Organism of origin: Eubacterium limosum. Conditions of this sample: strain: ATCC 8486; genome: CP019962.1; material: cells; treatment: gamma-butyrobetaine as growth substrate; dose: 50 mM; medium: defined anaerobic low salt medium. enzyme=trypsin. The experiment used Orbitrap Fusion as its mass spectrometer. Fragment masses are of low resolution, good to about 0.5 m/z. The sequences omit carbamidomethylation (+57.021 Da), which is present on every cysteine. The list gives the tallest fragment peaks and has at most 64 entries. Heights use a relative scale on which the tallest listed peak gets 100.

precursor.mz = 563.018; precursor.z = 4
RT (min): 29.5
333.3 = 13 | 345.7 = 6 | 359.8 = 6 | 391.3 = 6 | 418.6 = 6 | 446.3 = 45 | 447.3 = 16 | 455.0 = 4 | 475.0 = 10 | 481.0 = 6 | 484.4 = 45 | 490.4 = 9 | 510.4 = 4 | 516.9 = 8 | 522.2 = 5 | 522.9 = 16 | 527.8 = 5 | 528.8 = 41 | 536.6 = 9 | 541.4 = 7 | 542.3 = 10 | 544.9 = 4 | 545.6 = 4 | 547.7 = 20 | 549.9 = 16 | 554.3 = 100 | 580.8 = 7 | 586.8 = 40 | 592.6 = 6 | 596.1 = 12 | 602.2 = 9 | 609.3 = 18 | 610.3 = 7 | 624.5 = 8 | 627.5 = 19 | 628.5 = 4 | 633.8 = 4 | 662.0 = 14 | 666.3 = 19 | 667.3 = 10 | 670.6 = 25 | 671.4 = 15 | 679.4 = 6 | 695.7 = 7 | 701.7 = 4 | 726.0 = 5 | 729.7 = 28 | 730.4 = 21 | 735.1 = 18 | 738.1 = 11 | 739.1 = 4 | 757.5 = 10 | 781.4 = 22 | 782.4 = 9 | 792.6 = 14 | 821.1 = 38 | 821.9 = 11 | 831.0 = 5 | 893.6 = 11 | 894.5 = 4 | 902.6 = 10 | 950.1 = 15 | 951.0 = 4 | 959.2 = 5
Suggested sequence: SSHVCFSTHPLSQDGYLWK [99%]
Molecular formula: C101H145N27O30S
Intensity explained: 41%
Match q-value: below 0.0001
Order not fixed by the main ion series: S1-L11, S12-Q13, W18-K19
Fragment assignments: [(446.3, "y3"), (528.8, "b14+++"), (821.1, "b15++"), (781.4, "y6"), (627.5, "b11++"), (666.3, "y5"), (735.1, "b13++"), (609.3, "y4"), (447.3, "y3 M+1"), (950.1, "b17-H2O++"), (662.0, "b12-H2O++"), (792.6, "b14++"), (333.3, "y2"), (893.6, "b16-H2O++"), (902.6, "b16++"), (757.5, "y13-H2O++"), (667.3, "y5 M+1"), (782.4, "y6 M+1"), (602.2, "b16+++"), (610.3, "y4 M+1"), (391.3, "y6++")]